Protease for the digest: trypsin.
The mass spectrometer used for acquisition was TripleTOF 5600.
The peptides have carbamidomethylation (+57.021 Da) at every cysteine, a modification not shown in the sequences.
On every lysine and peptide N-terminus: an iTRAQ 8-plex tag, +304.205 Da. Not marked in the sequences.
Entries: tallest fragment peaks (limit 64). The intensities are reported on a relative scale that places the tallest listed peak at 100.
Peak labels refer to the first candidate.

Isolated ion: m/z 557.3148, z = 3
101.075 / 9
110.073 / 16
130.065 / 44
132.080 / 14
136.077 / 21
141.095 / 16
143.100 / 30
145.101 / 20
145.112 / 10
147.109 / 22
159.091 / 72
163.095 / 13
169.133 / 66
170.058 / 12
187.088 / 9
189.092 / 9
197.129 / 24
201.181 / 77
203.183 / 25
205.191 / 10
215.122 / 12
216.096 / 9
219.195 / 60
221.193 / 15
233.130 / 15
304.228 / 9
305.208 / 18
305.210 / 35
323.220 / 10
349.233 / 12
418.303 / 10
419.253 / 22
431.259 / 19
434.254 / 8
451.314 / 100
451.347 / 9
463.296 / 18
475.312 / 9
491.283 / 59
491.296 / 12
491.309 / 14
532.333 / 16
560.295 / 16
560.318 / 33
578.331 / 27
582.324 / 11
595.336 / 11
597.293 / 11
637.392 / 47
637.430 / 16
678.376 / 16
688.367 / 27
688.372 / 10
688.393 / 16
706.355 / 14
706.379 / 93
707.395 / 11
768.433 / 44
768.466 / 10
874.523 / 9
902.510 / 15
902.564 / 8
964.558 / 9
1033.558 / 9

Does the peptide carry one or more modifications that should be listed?
No, none.

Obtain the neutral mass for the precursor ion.
The calculation (m/z − 1.00728) × 3 returns 1668.923 Da.

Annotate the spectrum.
159.091 Imm-W, 305.210 intact tag, 434.254 y4++, 451.314 y1, 463.296 a1, 491.296 b1, 560.318 b2-H2O, 578.331 b2, 637.392 y2, 678.376 a3, 688.372 b3-H2O, 706.379 b3, 768.433 y3, 902.510 b5, 964.558 y5, 1033.558 b6

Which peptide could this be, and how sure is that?
WSQPVMWK (0.99)

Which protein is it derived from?
Alpha-1,4 glucan phosphorylase (Ahy_B01g051884, A0A445AN05), residues 398 to 405; it is shared, with other genes numbering 1.